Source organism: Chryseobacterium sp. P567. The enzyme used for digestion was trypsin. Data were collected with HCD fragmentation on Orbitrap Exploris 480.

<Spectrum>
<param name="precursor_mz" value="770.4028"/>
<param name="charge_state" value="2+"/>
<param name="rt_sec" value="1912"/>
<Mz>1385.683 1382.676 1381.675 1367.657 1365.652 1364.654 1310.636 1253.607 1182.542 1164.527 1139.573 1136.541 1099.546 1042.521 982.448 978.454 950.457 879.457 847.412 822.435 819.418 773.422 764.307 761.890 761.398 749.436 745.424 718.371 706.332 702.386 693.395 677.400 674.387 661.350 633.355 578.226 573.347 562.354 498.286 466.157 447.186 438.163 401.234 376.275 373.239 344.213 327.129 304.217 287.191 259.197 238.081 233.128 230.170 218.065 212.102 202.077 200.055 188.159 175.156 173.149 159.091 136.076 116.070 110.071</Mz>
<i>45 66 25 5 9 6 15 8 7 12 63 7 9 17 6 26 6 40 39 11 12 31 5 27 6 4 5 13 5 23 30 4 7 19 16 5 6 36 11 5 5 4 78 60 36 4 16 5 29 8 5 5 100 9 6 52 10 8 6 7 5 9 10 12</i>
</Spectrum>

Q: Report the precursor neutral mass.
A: Mass (neutral) 1538.791 Da, computed as (m/z − 1.00728) × 2.

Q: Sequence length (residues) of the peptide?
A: It has 9 residues.

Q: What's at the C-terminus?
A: Lysine, symbol K.

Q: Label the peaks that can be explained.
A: y1 +K[+229.1629] (376.275), y2 +W (562.354), y3 +M (693.395), y4 +E (822.435), y5 +G (879.457), y6 +Y (1042.521), y7 +P (1139.573), y8 +N (1253.607), b1 +[+229.1629]-G (287.191), b2 +N (401.234), b3 +P (498.286), b4 +Y (661.350), b5 +G (718.371), b6 +E (847.412), b7 +M (978.454), b8 +W (1164.527), a1 (259.197), a2 (373.239), a4 (633.355), a6 (819.418), a7 (950.457), a8 (1136.541), prec-H2O^2+ (761.398), prec-NH3^2+ (761.890), int(NP) (212.102), int(PYGE) (447.186), int(PYGEM) (578.226), int(PYGEMW) (764.307), imm(Y) (136.076), imm(W) (159.091), cleaved tag (230.170)

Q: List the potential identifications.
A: [+229.1629]-GNPYGEMWK[+229.1629], 99%

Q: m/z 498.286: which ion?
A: m/z 498.286 represents b3, namely the first 3 residues (GNP), charge 1+.

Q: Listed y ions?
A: y1, y2, y3, y4, y5, y6, y7 and y8.

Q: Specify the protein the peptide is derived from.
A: Hydroxymethylglutaryl-CoA lyase (EG352_15390, A0A1Z3W6E8, Chryseobacterium indologenes), residues 142 to 150 (shared; other genes: 5).